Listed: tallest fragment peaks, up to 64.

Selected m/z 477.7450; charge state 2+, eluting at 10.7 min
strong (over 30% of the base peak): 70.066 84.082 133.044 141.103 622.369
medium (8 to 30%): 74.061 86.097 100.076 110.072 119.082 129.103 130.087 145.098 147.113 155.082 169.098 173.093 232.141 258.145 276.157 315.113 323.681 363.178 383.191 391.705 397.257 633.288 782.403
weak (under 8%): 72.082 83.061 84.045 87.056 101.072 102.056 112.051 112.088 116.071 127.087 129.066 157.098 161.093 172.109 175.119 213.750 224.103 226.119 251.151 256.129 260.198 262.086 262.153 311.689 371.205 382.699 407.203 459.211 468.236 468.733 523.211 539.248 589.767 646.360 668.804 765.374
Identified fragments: P immonium 70.066, C(cam) immonium 133.044, y5 622.369, K-NH3 immonium 84.082, y1-H2O 129.103, y1 147.113, a2 145.098, L/I immonium 86.097, b3-H2O 315.113, y1-NH3 130.087, y6++ 391.705, b2 173.093, y3 397.257, H immonium 110.072, y6-NH3++ 383.191, T immonium 74.061, internal-PQH 363.178, b2-H2O 155.082, y6 782.403, internal-TC[Carbamidomethyl] 262.086, y2 260.198, internal-HL 251.151, Q-NH3 immonium 84.045, y5++ 311.689, Q immonium 101.072, internal-C[Carbamidomethyl]PQH 523.211, y6-NH3 765.374, internal-PQ 226.119
Proposed peptide: ATC[Carbamidomethyl]PQHLK (confidence 99%)
Molecular formula: C40H67N13O12S
Calculated mass: 953.4753 Da
Error: +0.2 ppm
Intensity explained: 64%
Backbone bonds with an ion: 5 of 7
Protein match: Intercellular adhesion molecule 3 (ICAM3, P32942)
Measured neutral mass: 953.475 Da
Stretches of unproven order: A1-T2, P4-Q5

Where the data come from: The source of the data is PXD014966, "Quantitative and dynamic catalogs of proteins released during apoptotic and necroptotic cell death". Biological source: Homo sapiens. The sample: time: 3 h; method: label-free. enzyme=trypsin. Precursor fragmentation: HCD.